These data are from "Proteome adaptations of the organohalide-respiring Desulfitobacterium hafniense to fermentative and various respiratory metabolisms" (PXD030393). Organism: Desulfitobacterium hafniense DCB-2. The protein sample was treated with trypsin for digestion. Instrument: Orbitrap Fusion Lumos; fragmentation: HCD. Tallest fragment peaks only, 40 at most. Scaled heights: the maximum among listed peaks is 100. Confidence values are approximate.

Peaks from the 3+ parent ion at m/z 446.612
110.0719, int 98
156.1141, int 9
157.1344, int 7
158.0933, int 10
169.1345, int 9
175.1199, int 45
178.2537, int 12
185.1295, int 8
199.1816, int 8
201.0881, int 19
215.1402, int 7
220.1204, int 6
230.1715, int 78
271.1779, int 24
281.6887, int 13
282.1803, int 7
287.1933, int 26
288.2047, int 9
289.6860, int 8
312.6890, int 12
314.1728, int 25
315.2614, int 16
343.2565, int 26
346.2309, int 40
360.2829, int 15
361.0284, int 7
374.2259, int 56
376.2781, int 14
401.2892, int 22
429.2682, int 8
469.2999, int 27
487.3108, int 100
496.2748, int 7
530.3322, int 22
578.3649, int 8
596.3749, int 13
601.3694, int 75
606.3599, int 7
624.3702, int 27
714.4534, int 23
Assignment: no confident match
Neutral mass: 1336.814 Da